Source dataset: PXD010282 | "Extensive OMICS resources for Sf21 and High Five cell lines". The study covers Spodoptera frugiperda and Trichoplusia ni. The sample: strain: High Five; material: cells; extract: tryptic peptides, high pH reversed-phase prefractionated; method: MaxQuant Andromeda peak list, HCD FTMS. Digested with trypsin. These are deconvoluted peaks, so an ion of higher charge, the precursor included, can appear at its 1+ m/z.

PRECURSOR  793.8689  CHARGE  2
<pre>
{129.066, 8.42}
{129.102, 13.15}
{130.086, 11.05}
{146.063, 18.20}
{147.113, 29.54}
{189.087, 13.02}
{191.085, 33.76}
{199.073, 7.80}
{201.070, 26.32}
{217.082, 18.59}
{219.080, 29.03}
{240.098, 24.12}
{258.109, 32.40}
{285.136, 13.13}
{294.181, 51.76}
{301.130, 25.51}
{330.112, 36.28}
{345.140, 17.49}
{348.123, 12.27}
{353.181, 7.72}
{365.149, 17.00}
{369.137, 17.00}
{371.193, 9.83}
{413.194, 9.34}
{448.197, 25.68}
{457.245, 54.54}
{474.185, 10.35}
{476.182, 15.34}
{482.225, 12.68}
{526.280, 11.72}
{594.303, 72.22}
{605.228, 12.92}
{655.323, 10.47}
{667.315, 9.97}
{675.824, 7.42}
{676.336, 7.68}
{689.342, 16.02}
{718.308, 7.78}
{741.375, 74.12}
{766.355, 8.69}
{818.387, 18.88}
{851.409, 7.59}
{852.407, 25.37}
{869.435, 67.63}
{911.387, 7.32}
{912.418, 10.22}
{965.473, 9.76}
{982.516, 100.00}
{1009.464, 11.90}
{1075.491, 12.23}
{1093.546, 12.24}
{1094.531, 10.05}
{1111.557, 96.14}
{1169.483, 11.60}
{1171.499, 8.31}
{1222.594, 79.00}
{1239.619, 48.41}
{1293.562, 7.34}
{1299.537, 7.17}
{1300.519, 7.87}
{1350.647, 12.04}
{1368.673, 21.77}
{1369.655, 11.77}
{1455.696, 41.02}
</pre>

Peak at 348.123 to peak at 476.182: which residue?
The difference is 128.059, which corresponds to glutamine (Q), residue mass 128.059.

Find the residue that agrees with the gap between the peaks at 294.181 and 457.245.
The separation is 163.064, consistent with tyrosine (Y) at residue mass 163.063.

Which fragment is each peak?
147.11 is y1 +K, 294.18 is y2 +F, 457.25 is y3 +Y, 594.30 is y4 +H, 741.38 is y5 +F, 869.44 is y6 +Q, 982.52 is y7 +L, 1111.56 is y8 +E, 1239.62 is y9 +Q, 1368.67 is y10 +E, 1455.70 is y11 +S, 219.08 is b2 +MS, 348.12 is b3 +E, 476.18 is b4 +Q, 605.23 is b5 +E, 718.31 is b6 +L, 1293.56 is b10, 129.10 is y1-H2O, 130.09 is y1-NH3, 852.41 is y6-NH3, 1093.55 is y8-H2O, 1094.53 is y8-NH3, 1222.59 is y9-NH3, 1350.65 is y10-H2O, 675.82 is y10-H2O²⁺, 201.07 is b2-H2O, 330.11 is b3-H2O, 191.09 is a2, 189.09 is int SE-CO, 199.07 is int SE-H2O, 217.08 is int SE, 240.10 is int EQ-H2O, 258.11 is int EQ, 285.14 is int FH, 301.13 is int HY, 345.14 is int SEQ, 353.18 is int QEL-H2O, 371.19 is int QEL, 413.19 is int QFH, 448.20 is int FHY, 474.19 is int SEQE, 526.28 is int LQFH

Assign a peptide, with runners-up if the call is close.
MSEQELQFHYFK - confident, 99%